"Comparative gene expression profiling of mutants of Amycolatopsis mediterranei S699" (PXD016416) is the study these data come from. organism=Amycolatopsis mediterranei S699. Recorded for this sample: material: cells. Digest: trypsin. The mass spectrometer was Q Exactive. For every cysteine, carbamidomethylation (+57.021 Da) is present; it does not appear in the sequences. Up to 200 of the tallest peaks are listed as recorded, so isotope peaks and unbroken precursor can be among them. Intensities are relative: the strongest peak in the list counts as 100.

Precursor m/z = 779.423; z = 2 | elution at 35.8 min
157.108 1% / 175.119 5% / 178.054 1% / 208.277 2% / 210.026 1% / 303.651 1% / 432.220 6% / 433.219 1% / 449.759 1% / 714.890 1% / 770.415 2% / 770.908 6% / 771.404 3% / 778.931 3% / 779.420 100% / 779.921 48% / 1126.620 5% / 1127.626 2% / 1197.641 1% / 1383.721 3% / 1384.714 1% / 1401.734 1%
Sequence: RAISTANIALDAADR (very likely)
PTMs: none | Chemical formula: C64H112N22O23 | Matched intensity: 96% | Cleavages seen: 4 of 14 | Protein match: 2,3-bisphosphoglycerate-dependent phosphoglycerate mutase (gpmA, A0A9R0NQX3) | Protein positions: 63-77 | Organism: Amycolatopsis mediterranei | Measured neutral mass: 1556.831 Da | Order taken from the database: A2-A9, L10-D11, A12-D14
Annotation: y1-H2O = 157.11 | y1 = 175.12 | y4 = 432.22 | y4 isotope = 433.22 | b9++ = 449.76 | p-H2O++ = 770.42 | p-NH3++ = 770.91 | p-NH3++ isotope = 771.40 | p++ = 779.42 | p++ isotope = 779.92 | b11 = 1126.62 | b11 isotope = 1127.63 | b14 = 1383.72 | b14 isotope = 1384.71 | y14 = 1401.73